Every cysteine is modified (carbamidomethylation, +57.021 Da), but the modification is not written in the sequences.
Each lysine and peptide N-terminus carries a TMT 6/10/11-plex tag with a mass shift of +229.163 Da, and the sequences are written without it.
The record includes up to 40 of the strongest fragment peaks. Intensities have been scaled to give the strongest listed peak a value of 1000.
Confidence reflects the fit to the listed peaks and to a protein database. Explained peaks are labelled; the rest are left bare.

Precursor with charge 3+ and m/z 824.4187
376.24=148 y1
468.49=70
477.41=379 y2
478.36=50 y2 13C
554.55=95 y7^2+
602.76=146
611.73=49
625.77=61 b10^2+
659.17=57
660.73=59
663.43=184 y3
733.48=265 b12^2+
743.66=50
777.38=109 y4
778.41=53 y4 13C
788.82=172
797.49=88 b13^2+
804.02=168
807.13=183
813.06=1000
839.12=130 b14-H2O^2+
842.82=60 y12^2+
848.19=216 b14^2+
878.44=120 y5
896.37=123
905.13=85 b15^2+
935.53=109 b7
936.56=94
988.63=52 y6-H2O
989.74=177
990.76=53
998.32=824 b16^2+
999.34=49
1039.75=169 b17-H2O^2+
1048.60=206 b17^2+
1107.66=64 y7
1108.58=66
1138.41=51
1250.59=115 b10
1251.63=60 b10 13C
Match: TPASSDFSDLNTQTNWTK - firm
Formula: C102[13C]8H169N25[15N]2O37
Theoretical neutral mass: 2470.2382 Da
Precursor error: -1.6 ppm
Share of listed intensity explained: 59%
Source protein: NHS-like protein 1 (NHSL1, Q5SYE7)
Position in protein: 180-197
Measured neutral mass: 2470.234 Da
Order taken from the database: T1-D6, S8-L10

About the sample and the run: This sample is of Homo sapiens origin. Sample conditions: fraction: 5. The protein sample was treated with trypsin for digestion. Which instrument and fragmentation? Orbitrap Fusion Lumos and CID. The fragment scans are low resolution (about ±0.5 m/z).